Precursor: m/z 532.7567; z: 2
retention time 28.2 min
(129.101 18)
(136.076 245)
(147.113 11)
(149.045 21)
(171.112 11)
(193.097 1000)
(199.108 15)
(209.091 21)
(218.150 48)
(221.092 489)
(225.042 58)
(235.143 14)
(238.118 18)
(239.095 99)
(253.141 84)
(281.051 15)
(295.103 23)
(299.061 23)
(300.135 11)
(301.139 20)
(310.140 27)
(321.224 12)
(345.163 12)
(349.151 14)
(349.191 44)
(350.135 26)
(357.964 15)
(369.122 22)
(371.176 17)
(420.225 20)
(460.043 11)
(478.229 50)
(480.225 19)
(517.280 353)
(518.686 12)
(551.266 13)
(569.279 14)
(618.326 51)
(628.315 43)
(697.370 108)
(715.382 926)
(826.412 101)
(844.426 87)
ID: GYQ(deam)PTPAMAK (almost certain, 99%)
Modified residues: deamidation on Q3; Chemical formula: C47H73N11O15S; Monoisotopic mass: 1063.5008 Da; Matched intensity: 85%; Bond coverage: 8 of 9; Source protein: Epidermal growth factor receptor kinase substrate 8-like protein 2 (EPS8L2, Q9H6S3); Precursor neutral mass: 1063.499 Da; Stretches of unproven order: G1-Y2
Fragment ions: 129.10: y_1-H2O, 136.08: imm Y, 147.11: y_1, 171.11: int PT-CO, 193.10: a_2, 199.11: int PT, 218.15: y_2, 221.09: b_2, 300.14: int PAM, 349.19: y_3, 350.14: b_3, 371.18: int PAMA, 420.23: y_4, 517.28: y_5, 569.28: int PTPAMA, 618.33: y_6, 697.37: y_7-H2O, 715.38: y_7, 826.41: y_8-H2O, 844.43: y_8

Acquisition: This sample is of Homo sapiens origin. Protease used: trypsin. Fragmented using HCD.